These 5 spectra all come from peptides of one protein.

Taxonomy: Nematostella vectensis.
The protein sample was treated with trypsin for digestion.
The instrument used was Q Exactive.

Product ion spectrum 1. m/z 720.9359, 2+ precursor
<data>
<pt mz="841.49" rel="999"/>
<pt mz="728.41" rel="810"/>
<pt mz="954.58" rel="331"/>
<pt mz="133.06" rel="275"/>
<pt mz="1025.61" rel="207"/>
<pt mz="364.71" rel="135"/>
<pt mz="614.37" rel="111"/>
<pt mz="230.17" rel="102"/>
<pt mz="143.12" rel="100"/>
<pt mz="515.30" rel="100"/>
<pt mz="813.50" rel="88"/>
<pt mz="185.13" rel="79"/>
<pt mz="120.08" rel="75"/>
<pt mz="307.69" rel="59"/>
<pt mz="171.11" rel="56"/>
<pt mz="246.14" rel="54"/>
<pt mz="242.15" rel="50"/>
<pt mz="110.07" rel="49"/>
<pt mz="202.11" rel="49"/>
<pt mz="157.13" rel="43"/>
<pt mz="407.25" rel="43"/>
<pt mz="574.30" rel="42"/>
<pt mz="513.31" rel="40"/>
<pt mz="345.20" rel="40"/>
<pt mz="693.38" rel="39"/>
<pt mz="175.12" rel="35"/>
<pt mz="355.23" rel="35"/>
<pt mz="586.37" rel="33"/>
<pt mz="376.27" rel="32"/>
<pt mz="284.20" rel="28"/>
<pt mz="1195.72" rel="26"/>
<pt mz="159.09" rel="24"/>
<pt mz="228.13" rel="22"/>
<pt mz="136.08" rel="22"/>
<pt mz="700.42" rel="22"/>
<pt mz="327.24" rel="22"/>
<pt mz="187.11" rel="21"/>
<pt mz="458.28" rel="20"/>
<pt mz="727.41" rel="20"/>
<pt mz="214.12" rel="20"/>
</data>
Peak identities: b6 841.49 | b5 728.41 | b7 954.58 | y1 133.06 | b8 1025.61 | b4 614.37 | tag ion 230.17 | internal LG-28 143.12 | b3 515.30 | a6 813.50 | internal IA 185.13 | internal LG 171.11 | y2 246.14 | internal ALG 242.15 | internal IA-28 157.13 | b1 345.20 | internal IALG 355.23 | a4 586.37 | internal LGI 284.20 | b10 1195.72 | y2-18 228.13 | a5 700.42 | b2 458.28 | internal VN 214.12
Peptide matches: {"[TMT6plex]-DLGVNIIALGIN": "firm"}

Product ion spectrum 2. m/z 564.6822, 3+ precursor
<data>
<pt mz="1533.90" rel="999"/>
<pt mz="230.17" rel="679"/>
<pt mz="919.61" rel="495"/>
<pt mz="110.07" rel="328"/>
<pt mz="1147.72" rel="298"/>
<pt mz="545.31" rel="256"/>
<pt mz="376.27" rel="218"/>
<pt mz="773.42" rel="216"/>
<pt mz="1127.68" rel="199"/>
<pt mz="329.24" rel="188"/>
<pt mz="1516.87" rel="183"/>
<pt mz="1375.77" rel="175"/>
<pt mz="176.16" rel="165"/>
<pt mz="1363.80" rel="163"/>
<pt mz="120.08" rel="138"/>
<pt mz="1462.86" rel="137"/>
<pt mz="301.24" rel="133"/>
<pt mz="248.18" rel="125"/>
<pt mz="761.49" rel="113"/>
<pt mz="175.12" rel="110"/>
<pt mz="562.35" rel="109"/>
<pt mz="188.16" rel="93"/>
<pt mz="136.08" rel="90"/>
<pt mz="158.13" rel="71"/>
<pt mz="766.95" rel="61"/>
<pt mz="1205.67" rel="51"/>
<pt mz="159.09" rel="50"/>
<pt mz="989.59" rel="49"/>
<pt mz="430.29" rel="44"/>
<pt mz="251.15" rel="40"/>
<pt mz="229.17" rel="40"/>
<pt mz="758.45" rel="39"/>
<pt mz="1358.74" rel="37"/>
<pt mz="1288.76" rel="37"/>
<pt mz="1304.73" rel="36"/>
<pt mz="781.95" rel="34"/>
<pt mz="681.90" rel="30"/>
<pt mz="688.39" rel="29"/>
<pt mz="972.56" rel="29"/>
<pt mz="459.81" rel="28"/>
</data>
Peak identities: tag ion 230.17 | y3 919.61 | y5 1147.72 | b3 545.31 | y1 376.27 | b5 773.42 | b1 329.24 | y7 1363.80 | a1 301.24 | y2 562.35 | Imm-W 159.09 | b2 430.29
Peptide matches: {"[TMT6plex]-VTN[Deamidated]LDK[TMT6plex]WK[TMT6plex]": "firm"}

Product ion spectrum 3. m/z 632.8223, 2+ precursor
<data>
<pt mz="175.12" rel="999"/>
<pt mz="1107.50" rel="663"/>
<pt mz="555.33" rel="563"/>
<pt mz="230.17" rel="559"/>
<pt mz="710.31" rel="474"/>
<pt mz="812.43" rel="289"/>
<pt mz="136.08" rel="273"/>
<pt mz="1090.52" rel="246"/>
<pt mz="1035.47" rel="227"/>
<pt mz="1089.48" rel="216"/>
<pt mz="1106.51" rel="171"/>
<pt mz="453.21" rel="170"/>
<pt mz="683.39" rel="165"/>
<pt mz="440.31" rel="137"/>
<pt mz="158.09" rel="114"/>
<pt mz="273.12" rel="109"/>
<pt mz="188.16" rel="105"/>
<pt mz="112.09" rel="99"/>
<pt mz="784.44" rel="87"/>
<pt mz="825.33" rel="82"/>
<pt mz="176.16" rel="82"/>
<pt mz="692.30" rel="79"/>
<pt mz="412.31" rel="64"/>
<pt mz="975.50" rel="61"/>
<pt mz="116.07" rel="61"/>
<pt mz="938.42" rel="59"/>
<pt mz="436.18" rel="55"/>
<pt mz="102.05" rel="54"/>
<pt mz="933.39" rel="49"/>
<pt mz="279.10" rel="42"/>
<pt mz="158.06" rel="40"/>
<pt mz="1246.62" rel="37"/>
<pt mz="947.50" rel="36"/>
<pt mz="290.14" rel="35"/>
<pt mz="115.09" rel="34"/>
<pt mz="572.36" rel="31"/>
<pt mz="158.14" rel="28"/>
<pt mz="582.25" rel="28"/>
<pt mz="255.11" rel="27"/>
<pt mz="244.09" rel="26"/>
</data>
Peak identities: y1 175.12 | b3 555.33 | tag ion 230.17 | y5 710.31 | b5 812.43 | Imm-Y 136.08 | b7 1090.52 | y3 453.21 | b4 683.39 | b2 440.31 | y1-17 158.09 | y2-17 273.12 | Imm-R-17 112.09 | a5 784.44 | y6 825.33 | y5-18 692.30 | a2 412.31 | b6 975.50 | y7 938.42 | y3-17 436.18 | Imm-E 102.05 | internal YD 279.10 | a6 947.50 | y2 290.14 | y4 582.25 | internal DQ 244.09
Peptide matches: {"[TMT6plex]-PLDQEYDR": "firm"}

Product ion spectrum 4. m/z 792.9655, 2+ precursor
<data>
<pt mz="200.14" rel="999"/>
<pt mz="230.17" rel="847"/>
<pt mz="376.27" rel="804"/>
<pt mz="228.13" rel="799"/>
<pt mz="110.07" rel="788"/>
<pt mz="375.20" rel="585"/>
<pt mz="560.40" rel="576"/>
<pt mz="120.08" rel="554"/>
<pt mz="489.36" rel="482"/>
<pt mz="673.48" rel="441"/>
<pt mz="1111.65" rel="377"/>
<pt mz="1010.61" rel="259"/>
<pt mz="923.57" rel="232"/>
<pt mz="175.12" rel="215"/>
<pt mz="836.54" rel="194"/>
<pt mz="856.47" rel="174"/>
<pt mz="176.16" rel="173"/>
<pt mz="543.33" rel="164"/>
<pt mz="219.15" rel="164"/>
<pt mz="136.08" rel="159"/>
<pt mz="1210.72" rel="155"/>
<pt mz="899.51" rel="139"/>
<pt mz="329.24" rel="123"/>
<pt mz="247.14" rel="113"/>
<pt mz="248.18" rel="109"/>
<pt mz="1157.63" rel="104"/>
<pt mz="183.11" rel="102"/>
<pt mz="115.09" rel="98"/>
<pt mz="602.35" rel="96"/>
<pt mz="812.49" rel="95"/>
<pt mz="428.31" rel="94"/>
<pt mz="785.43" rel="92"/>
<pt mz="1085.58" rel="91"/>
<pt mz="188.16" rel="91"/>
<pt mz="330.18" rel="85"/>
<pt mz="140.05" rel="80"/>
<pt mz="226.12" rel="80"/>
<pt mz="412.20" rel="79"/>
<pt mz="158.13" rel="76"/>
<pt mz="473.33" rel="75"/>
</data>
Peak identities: a2 200.14 | tag ion 230.17 | y1 376.27 | b2 228.13 | b3 375.20 | y3 560.40 | Imm-F 120.08 | y2 489.36 | y4 673.48 | y8 1111.65 | y7 1010.61 | y6 923.57 | y5 836.54 | internal FV-28 219.15 | Imm-Y 136.08 | y9 1210.72 | internal FV 247.14
Peptide matches: {"NIFVTSSYLALK[TMT6plex]": "firm"}

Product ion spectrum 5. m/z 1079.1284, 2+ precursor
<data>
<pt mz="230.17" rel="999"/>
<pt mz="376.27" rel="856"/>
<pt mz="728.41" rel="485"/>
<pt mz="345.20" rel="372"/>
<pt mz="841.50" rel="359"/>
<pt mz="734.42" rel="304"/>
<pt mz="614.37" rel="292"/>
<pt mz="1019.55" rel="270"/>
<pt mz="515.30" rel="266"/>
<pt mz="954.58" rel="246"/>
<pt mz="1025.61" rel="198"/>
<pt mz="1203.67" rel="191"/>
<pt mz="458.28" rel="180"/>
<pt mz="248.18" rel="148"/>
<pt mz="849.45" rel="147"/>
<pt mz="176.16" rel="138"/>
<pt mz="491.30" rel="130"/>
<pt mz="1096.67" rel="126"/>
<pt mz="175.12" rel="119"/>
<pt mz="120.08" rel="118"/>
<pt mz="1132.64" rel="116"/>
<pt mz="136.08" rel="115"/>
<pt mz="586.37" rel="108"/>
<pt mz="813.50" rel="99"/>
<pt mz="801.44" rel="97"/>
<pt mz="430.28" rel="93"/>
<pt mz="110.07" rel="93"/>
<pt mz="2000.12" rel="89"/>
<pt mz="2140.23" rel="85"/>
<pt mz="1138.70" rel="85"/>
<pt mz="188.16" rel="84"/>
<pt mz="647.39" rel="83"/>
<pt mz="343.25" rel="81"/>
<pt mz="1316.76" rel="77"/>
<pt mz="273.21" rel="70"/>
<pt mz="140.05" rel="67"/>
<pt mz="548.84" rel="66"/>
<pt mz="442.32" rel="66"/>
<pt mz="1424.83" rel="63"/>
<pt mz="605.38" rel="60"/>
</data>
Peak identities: tag ion 230.17 | y1 376.27 | b5 728.41 | b1 345.20 | b6 841.50 | y5 734.42 | b4 614.37 | y8 1019.55 | b3 515.30 | b7 954.58 | b8 1025.61 | y10 1203.67 | b2 458.28 | y6 849.45 | y2 491.30 | y9 1132.64 | a4 586.37 | a6 813.50 | a2 430.28 | b9 1138.70 | y4 647.39 | y11 1316.76
Peptide matches: {"[TMT6plex]-DLGVNIIALGIN[Deamidated]SGVDK[TMT6plex]": "firm"}

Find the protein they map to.
Uncharacterized protein (NEMVEDRAFT_v1g207976, A7S7G8).

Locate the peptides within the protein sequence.
DLGVNIIALGIN (246-257), DLGVNIIALGINSGVDK (246-262), NIFVTSSYLALK (533-544), PLDQEYDR (621-628), VTNLDKWK (710-717).

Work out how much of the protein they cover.
Residue count: 45 covered of 801 total (6%).